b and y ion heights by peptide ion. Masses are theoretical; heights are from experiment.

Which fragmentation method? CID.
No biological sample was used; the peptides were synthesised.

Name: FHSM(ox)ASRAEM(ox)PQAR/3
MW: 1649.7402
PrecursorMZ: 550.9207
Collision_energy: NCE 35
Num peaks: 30
175.119 4 y1
236.137 2 y4²⁺
246.156 2 y2
285.135 325 b2
339.139 1 b6²⁺
372.167 24 b3
374.176 1 y6²⁺
374.215 1 y3
409.695 2 y7²⁺
417.190 7 b7²⁺
471.267 33 y4
487.745 9 y8²⁺
517.230 20 b9²⁺
531.261 39 y9²⁺
566.780 22 y10²⁺
590.747 22 b10²⁺
618.303 26 y5
639.274 4 b11²⁺
640.298 118 y11²⁺
677.271 4 b6
683.814 999 y12²⁺
703.303 4 b12²⁺
738.822 9 b13²⁺
747.345 7 y6
752.343 20 y13²⁺
818.383 6 y7
833.372 1 b7
904.409 1 b8
1033.452 1 b9
1180.487 1 b10

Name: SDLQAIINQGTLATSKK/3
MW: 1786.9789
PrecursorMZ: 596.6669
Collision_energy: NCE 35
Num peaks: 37
203.066 19 b2
232.147 1 y4²⁺
267.666 1 y5²⁺
275.208 1 y2
316.150 62 b3
324.208 1 y6²⁺
362.240 2 y3
403.243 6 y8²⁺
444.209 55 b4
463.287 7 y4
467.272 9 y9²⁺
515.246 78 b5
524.293 103 y10²⁺
534.325 11 y5
580.835 358 y11²⁺
628.330 66 b6
637.377 427 y12²⁺
647.409 5 y6
672.896 999 y13²⁺
736.925 585 y14²⁺
741.414 20 b7
748.456 6 y7
793.467 370 y15²⁺
805.478 5 y8
821.444 4 b16²⁺
850.981 26 y16²⁺
855.457 5 b8
933.536 2 y9
983.516 1 b9
1040.537 1 b10
1047.579 3 y10
1141.585 1 b11
1160.663 1 y11
1254.669 1 b12
1273.747 1 y12
1344.785 1 y13
1513.786 1 b15

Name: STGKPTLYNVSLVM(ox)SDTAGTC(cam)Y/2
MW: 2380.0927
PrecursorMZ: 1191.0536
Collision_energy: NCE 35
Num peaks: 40
342.112 42 y2
374.203 24 b4
443.159 50 y3
471.256 13 b5
500.181 70 y4
571.218 117 y5
572.304 56 b6
631.343 22 b12²⁺
672.266 152 y6
685.388 166 b7
754.395 12 b14²⁺
787.293 44 y7
797.911 8 b15²⁺
848.451 363 b8
855.424 7 b16²⁺
874.325 208 y8
941.467 57 b18²⁺
962.494 190 b9
969.977 66 b19²⁺
1021.360 677 y9
1061.563 975 b10
1068.503 93 y19²⁺
1120.429 517 y10
1147.538 29 y21²⁺
1148.595 301 b11
1233.513 170 y11
1261.679 613 b12
1320.545 605 y12
1360.747 999 b13
1419.613 96 y13
1507.782 344 b14
1533.656 259 y14
1594.815 103 b15
1696.719 193 y15
1709.841 254 b16
1809.803 40 y16
1810.889 195 b17
1881.926 422 b18
1910.851 8 y17
1938.948 90 b19

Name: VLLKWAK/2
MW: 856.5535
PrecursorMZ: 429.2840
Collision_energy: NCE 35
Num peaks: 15
147.113 25 y1
213.160 216 b2
218.150 9 y2
266.666 2 y4²⁺
323.208 92 y5²⁺
326.244 26 b3
356.231 3 b6²⁺
379.750 252 y6²⁺
404.229 105 y3
454.339 13 b4
532.324 158 y4
640.418 26 b5
645.408 999 y5
711.455 96 b6
758.492 94 y6

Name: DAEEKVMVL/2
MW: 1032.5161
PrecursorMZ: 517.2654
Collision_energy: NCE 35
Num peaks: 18
187.071 74 b2
231.170 236 y2
316.114 72 b3
362.211 72 y3
402.184 43 b7²⁺
424.233 157 y7²⁺
445.157 104 b4
451.718 762 b8²⁺
459.752 24 y8²⁺
461.279 56 y4
573.251 48 b5
589.374 74 y5
672.320 108 b6
718.417 183 y6
803.360 432 b7
847.459 170 y7
902.429 999 b8
918.496 1 y8

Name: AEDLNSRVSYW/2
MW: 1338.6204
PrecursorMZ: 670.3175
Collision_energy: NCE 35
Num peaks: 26
201.087 51 b2
205.097 270 y1
316.114 190 b3
368.160 566 y2
393.691 17 b7²⁺
399.201 12 y6²⁺
429.198 100 b4
443.225 19 b8²⁺
455.193 133 y3
456.222 37 y7²⁺
543.241 73 b5
554.261 325 y4
568.273 399 b10²⁺
570.278 150 y9²⁺
630.273 137 b6
634.799 94 y10²⁺
710.362 107 y5
786.374 312 b7
797.394 204 y6
885.442 560 b8
911.437 358 y7
972.474 867 b9
1024.521 92 y8
1135.538 999 b10
1139.548 178 y9
1268.591 3 y10

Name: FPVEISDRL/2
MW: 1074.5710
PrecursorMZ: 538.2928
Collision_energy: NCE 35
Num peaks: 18
245.128 233 b2
288.203 108 y2
302.177 11 y5²⁺
344.197 127 b3
403.230 77 y3
416.232 71 y7²⁺
464.759 999 y8²⁺
472.745 658 b8²⁺
473.239 544 b4
490.262 424 y4
586.324 90 b5
603.346 480 y5
673.356 24 b6
732.389 687 y6
788.383 55 b7
831.457 577 y7
928.510 77 y8
944.484 34 b8

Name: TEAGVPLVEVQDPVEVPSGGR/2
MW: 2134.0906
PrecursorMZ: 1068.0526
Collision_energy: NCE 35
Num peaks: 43
302.135 2 b3
359.156 17 b4
376.194 11 y4
458.225 95 b5
473.247 735 y5
555.277 9 b6
570.786 3 y11²⁺
572.315 292 y6
620.320 4 y12²⁺
668.361 63 b7
684.841 7 y13²⁺
701.358 110 y7
734.376 7 y14²⁺
767.430 134 b8
800.426 8 y8
839.444 812 y16²⁺
888.978 51 y17²⁺
896.472 102 b9
897.479 658 y9
917.489 29 y18²⁺
953.007 89 y19²⁺
995.541 107 b10
1012.506 335 y10
1017.529 4 y20²⁺
1123.599 179 b11
1140.564 236 y11
1238.626 293 b12
1239.633 324 y12
1335.679 14 b13
1368.675 491 y13
1434.747 79 b14
1467.744 154 y14
1563.790 190 b15
1580.828 26 y15
1662.859 611 b16
1677.881 999 y16
1759.911 8 b17
1776.949 6 y17
1833.970 5 y18
1846.943 11 b18
1903.965 4 b19
1905.008 7 y19
1960.986 9 b20

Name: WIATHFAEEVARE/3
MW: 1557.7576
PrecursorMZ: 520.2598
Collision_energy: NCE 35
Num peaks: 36
148.060 2 y1
188.103 1 y3²⁺
237.637 15 y4²⁺
300.171 75 b2
302.158 6 y5²⁺
304.162 26 y2
305.161 5 b5²⁺
366.680 9 y6²⁺
371.208 14 b3
375.199 112 y3
378.695 10 b6²⁺
402.198 4 y7²⁺
414.214 17 b7²⁺
472.255 10 b4
474.267 79 y4
475.733 36 y8²⁺
478.735 21 b8²⁺
543.256 38 b9²⁺
544.262 33 y9²⁺
592.790 48 b10²⁺
594.786 38 y10²⁺
603.310 65 y5
609.314 8 b5
628.309 7 b11²⁺
630.304 999 y11²⁺
686.846 105 y12²⁺
706.359 33 b12²⁺
732.352 54 y6
756.383 3 b6
803.389 35 y7
827.420 15 b7
950.458 14 y8
956.462 9 b8
1085.505 5 b9
1087.517 1 y9
1259.601 1 y11

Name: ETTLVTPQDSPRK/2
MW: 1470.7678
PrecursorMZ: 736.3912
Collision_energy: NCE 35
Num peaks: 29
231.098 9 b2
303.214 22 y2
332.145 39 b3
400.267 43 y3
414.222 24 y7²⁺
445.229 74 b4
464.746 39 y8²⁺
487.299 400 y4
514.280 69 y9²⁺
544.298 71 b5
570.822 79 y10²⁺
602.326 42 y5
621.346 132 y11²⁺
645.345 99 b6
663.338 42 b12²⁺
671.870 125 y12²⁺
730.384 7 y6
742.398 4 b7
827.437 837 y7
870.457 6 b8
928.485 999 y8
985.484 97 b9
1027.553 311 y9
1072.516 10 b10
1140.637 27 y10
1169.568 3 b11
1241.685 15 y11
1325.670 10 b12
1342.733 1 y12

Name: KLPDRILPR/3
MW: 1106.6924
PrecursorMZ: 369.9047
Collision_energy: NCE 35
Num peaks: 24
121.597 1 b2²⁺
136.589 1 y2²⁺
170.123 1 b3²⁺
175.119 2 y1
193.132 1 y3²⁺
242.186 13 b2
249.674 1 y4²⁺
272.172 6 y2
305.687 3 b5²⁺
327.724 93 y5²⁺
339.239 1 b3
362.229 1 b6²⁺
385.238 8 y6²⁺
385.256 8 y3
418.771 1 b7²⁺
433.764 999 y7²⁺
454.266 11 b4
467.298 2 b8²⁺
490.306 239 y8²⁺
498.340 7 y4
610.367 1 b5
654.441 1 y5
769.468 1 y6
836.535 1 b7